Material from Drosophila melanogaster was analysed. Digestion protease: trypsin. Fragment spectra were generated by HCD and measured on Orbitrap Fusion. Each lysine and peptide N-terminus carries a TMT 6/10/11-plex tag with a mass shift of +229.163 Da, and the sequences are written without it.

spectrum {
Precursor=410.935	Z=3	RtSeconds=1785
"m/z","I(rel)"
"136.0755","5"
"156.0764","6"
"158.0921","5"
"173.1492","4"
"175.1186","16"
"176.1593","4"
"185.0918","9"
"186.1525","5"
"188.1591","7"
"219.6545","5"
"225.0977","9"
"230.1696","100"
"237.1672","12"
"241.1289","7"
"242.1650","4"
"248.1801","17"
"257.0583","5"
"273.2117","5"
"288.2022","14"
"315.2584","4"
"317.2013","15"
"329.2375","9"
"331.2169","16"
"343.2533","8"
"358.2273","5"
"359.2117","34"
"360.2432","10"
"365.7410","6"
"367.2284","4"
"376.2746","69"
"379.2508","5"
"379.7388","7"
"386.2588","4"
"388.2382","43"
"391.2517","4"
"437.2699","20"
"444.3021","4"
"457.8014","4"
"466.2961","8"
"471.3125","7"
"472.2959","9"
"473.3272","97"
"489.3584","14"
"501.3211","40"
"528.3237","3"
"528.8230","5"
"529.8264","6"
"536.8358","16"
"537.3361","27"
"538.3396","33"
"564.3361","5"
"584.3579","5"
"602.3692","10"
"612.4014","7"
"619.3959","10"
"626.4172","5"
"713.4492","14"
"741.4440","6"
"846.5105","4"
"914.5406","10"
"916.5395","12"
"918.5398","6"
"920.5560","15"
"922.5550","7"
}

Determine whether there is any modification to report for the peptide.
None.

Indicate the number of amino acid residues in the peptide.
7 residues in total.

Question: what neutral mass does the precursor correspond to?
First m/z − 1.00728, then × 3: 1229.783 Da.

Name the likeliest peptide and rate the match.
SALTRPK (prob. 0.99)

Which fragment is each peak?
230.1696: cleaved tag
237.1672: y2(2+)
317.2013: b1
360.2432: a2
365.7410: y4(2+)
376.2746: y1
379.7388: b5(2+)
388.2382: b2
457.8014: y6(2+)
473.3272: y2
501.3211: b3
584.3579: b4-H2O
602.3692: b4
612.4014: y3-NH3
713.4492: y4-NH3
741.4440: b5-NH3

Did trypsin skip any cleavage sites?
None were missed.

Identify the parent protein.
ArfGAP with SH3 domain, ANK repeat and PH domain-containing protein (Asap, A1Z7A6), residues 988 to 994.